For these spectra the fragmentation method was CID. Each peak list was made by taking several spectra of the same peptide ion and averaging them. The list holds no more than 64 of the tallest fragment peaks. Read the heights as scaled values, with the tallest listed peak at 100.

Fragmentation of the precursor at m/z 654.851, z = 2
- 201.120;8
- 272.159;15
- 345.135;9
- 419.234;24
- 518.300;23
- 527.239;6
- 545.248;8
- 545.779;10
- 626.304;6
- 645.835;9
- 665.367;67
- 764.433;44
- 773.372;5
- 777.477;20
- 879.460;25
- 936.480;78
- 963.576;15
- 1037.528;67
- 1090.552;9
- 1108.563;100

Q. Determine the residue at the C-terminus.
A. Arginine, i.e. R.

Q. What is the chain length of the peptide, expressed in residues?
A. 12 residues in total.

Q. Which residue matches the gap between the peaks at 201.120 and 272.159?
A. The match is alanine (A): gap 71.039, residue mass 71.037.

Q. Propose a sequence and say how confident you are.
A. TVATGDVFVFPR (secure, 99%)

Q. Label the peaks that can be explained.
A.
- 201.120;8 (b_2)
- 272.159;15 (b_3)
- 345.135;9 (internal ATGD)
- 419.234;24 (y_3)
- 518.300;23 (y_4)
- 527.239;6 (b_6-H2O)
- 545.248;8 (b_6)
- 545.779;10 (y_10-H2O++)
- 626.304;6 (b_7-H2O)
- 645.835;9 (precursor-H2O++)
- 665.367;67 (y_5)
- 764.433;44 (y_6)
- 773.372;5 (b_8-H2O)
- 777.477;20 (unassigned)
- 879.460;25 (y_7)
- 936.480;78 (y_8)
- 963.576;15 (unassigned)
- 1037.528;67 (unassigned)
- 1090.552;9 (y_10-H2O)
- 1108.563;100 (y_10)

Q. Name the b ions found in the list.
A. b2, b3 and b6.

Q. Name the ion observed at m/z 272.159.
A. m/z 272.159 is b_3: the first 3 residues (TVA), charge 1+.